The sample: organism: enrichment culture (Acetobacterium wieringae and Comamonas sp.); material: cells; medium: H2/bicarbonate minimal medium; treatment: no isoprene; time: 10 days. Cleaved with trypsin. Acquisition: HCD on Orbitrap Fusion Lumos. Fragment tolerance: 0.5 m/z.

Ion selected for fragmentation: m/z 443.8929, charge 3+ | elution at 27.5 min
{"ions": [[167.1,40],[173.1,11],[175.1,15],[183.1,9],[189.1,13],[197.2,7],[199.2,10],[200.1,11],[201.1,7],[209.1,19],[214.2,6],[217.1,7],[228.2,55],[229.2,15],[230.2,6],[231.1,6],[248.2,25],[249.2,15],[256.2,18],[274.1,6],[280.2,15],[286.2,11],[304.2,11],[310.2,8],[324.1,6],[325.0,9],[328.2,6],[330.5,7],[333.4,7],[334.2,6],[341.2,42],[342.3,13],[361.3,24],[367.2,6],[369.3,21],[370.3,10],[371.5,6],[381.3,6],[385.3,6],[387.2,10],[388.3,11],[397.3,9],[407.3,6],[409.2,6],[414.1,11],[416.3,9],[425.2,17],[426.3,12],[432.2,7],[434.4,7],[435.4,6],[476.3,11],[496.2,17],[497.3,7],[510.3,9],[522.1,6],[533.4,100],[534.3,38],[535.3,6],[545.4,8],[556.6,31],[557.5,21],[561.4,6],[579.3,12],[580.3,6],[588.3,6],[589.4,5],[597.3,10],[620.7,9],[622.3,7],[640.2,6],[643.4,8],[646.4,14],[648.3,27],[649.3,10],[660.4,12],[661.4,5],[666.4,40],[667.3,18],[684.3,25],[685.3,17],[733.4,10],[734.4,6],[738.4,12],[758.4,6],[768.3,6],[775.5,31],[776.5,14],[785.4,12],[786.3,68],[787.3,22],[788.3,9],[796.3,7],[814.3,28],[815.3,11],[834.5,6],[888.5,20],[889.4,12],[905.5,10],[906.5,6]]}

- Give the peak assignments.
  a2 189.1; b2 217.1; y2 248.2; y3 361.3; y7^2 367.2; a4 397.3; b4-18 407.3; b4 425.2; y4 476.3; b5 496.2; b5 M+1 497.3; y5 533.4; y5 M+1 534.3; b6-18 579.3; b6-18 M+1 580.3; b6 597.3; y6 646.4; b7 684.3; y7 733.4; y7 M+1 734.4; y8 834.5; y9 905.5; y9 M+1 906.5

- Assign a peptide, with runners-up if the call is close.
  DTAHATSIGDLTK
Confidence: 0.99

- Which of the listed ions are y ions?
  y2, y3, y4, y5, y6, y7, y8 and y9.

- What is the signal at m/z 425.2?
  m/z 425.2 is assigned as b4, that is, the first 4 residues (DTAH), charge 1+.